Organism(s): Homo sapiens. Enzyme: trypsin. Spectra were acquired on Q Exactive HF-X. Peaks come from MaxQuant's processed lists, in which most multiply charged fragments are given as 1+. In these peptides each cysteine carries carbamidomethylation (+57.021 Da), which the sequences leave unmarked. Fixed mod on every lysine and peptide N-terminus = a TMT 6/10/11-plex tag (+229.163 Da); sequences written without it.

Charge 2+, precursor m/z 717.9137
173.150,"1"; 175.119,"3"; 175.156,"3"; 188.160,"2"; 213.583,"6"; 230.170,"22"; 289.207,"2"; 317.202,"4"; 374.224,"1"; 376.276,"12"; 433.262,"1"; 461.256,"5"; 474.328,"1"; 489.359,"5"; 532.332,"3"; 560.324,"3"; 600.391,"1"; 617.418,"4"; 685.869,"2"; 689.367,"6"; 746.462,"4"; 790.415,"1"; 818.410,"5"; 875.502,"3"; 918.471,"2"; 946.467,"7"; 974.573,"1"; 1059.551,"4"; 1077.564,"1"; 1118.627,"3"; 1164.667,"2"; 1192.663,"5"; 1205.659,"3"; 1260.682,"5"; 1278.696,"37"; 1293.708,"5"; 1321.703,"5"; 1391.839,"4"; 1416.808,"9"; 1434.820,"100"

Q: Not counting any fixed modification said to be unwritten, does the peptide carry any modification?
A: No reportable modification.

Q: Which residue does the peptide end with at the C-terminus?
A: Lysine, symbol K.

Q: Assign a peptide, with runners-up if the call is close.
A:
  SGSVEEQLK - near certain

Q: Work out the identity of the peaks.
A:
cleaved tag: 230.170
a1: 289.207
b1: 317.202
b2: 374.224
y1: 376.276
a3: 433.262
b3: 461.256
y2: 489.359
a4: 532.332
b4: 560.324
y3-NH3: 600.391
y3: 617.418
b5: 689.367
y4: 746.462
a6: 790.415
b6: 818.410
y5: 875.502
a7: 918.471
b7: 946.467
y6: 974.573
b8: 1059.551
y8: 1118.627
precursor: 1434.820

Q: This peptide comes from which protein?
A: NAD(P)H oxidoreductase RTN4IP1, mitochondrial (RTN4IP1, Q8WWV3), residues 257 to 265.

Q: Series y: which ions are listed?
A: y1, y2, y3, y4, y5, y6 and y8.